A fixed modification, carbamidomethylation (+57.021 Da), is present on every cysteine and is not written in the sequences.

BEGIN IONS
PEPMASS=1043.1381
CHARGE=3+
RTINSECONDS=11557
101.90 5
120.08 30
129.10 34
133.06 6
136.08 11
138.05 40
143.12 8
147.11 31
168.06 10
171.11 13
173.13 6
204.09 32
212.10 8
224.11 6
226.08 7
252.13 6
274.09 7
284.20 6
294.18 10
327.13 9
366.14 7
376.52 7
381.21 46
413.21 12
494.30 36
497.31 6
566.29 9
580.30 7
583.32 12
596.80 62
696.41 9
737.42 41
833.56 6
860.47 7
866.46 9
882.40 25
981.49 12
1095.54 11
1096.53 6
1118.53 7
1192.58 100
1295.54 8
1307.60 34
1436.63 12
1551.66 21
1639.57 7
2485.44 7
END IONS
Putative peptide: AVINGQLYEESENQDEDPNDEGSVLSFK with an M+1 precursor
How sure: 85%
Modifications: none; Elemental formula: C132H200N34O54; Matched intensity: 72%; From protein: Filamin A-interacting protein 1-like (FILIP1L, Q4L180); Residues: 821-848; Protein's organism: Homo sapiens
Peak identities:
- y11, 1192.58
- y11 2+, 596.80
- y3, 381.21
- y7, 737.42
- y4, 494.30
- y12, 1307.60
- y1-H2O, 129.10
- y1, 147.11
- imm F, 120.08
- y14, 1551.66
- b2, 171.11
- y9, 981.49
- b6, 583.32
- y13, 1436.63
- internal INGQ, 413.21
- y10, 1095.54
- imm Y, 136.08
- y2, 294.18
- y8, 866.46
- b7, 696.41
- internal DPN, 327.13
- b6-NH3, 566.29
- internal PN, 212.10
- a2, 143.12
- b3, 284.20

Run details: Species: Homo sapiens. Sample details: fraction: 01. Enzymatic digestion was performed using trypsin. Fragmentation mode: HCD.